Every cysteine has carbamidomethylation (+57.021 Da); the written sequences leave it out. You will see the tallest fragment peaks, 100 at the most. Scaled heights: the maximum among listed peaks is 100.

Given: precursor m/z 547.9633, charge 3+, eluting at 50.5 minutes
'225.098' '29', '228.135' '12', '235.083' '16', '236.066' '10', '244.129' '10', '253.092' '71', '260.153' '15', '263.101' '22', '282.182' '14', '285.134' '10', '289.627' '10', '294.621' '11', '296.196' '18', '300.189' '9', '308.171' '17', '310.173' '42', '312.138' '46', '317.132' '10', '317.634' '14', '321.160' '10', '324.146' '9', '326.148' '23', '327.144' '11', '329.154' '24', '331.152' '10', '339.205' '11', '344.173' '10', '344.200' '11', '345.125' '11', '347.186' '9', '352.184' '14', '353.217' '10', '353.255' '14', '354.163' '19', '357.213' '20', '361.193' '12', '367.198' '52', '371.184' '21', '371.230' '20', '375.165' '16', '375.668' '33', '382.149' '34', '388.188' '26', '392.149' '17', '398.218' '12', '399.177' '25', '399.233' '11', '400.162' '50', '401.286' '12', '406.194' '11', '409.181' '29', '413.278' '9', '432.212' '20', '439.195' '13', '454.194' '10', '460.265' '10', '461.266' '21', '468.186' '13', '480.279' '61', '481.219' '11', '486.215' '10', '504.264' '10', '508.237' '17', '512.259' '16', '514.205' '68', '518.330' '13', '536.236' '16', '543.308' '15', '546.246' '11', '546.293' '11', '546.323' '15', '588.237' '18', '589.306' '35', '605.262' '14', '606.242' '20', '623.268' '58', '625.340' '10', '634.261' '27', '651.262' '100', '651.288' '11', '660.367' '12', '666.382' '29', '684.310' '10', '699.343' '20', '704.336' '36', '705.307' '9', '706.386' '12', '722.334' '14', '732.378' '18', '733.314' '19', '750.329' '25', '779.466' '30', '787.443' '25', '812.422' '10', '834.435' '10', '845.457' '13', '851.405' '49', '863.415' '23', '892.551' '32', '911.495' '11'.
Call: DHFNHVILSVLGYK (firm)
PTMs: none; Formula: C77H116N20O20; Monoisotopic mass: 1640.8675 Da
Fragment assignments:
a2: 225.098
b2-H2O: 235.083
b2: 253.092
y2: 310.173
b5-H2O^2: 317.132
SVLG internal: 357.213
y3: 367.198
b6^2: 375.668
b3-H2O: 382.149
HFN internal: 399.177
b3: 400.162
VILS internal: 413.278
b7^2: 432.212
y4: 480.279
b4: 514.205
HFNH internal: 536.236
a5: 623.268
b5: 651.262
y6: 666.382
a6: 722.334
b6: 750.329
y7: 779.466
b7: 863.415
y8: 892.551

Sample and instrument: The biological material was derived from Arabidopsis thaliana. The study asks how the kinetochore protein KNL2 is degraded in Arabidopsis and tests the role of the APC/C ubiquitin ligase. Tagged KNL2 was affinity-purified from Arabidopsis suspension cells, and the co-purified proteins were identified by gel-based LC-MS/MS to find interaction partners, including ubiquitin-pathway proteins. Experimental condition: extract: IgG bead affinity purification, in-gel tryptic digest. Digestion protease: trypsin. Instrument | maXis.